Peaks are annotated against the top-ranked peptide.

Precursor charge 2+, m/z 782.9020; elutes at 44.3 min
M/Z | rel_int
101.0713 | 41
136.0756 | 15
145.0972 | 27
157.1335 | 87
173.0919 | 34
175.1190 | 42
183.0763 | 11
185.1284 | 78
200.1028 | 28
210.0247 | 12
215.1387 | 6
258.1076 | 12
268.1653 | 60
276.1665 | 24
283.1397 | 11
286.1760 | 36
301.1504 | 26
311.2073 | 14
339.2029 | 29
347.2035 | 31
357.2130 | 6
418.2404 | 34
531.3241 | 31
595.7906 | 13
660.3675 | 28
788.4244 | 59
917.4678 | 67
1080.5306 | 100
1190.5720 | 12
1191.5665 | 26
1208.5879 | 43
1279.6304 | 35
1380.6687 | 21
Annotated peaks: 175.12 = y1 +R; 276.17 = y2 +T; 347.20 = y3 +A; 418.24 = y4 +A; 531.32 = y5 +L; 660.37 = y6 +E; 788.42 = y7 +Q; 917.47 = y8 +E; 1080.53 = y9 +Y; 1208.59 = y10 +Q; 1279.63 = y11 +A; 1380.67 = y12 +T; 185.13 = b2 +AL; 286.18 = b3 +T; 357.21 = b4 +A; 1190.57 = y10-H2O; 1191.57 = y10-NH3; 595.79 = y10-H2O(2+); 268.17 = b3-H2O; 339.20 = b4-H2O; 157.13 = a2; 145.10 = int. TA-CO; 173.09 = int. TA; 200.10 = int. AQ; 215.14 = int. LT; 258.11 = int. EQ; 283.14 = int. TAQ-H2O; 301.15 = int. TAQ; 101.07 = imm Q; 136.08 = imm Y
Proposed sequence: ALTAQYEQELAATR, probability 0.99
Mods: none
Chemical formula: C67H109N19O24
Mass error: +0.1 ppm
Matched intensity: 97%
Cleavages seen: 12 of 13
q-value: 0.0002
Protein: ATP synthase subunit b' (atpF2, Q31RF4)
Order taken from the database: A1-L2

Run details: Taxon: Synechococcus elongatus PCC 7942 = FACHB-805. Recorded for this sample: strain: PCC 7942; material: isolated thylakoid membranes; genotype: wild type; medium: BG11; treatment: growth light (40 µmol photons m-2 s-1); time: 14 days. Peptides were produced with trypsin as the protease. Acquisition was done on Q Exactive.